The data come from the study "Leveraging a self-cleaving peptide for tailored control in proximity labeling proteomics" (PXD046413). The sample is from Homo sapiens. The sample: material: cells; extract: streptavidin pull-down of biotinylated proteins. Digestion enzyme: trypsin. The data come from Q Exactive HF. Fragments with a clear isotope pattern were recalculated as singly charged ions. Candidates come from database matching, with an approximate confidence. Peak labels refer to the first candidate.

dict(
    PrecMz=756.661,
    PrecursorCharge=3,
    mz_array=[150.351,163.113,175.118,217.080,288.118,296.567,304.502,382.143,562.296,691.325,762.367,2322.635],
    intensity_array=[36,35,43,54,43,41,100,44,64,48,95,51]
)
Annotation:
- 762.37: y7
- 562.30: y5
- 217.08: b2
- 691.33: y6
- 288.12: b3
- 175.12: y1
Sequence: SEAAEAGNGAETM[Oxidation]AAEAESAQTR (prob. 90%)
Chemical formula: C87H142N28O41S
Calculated monoisotopic mass: 2266.9608 Da
Share of listed intensity explained: 53%
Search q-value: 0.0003
Protein: A-kinase anchor protein 8 (AKAP8, O43823)
Taxon: Homo sapiens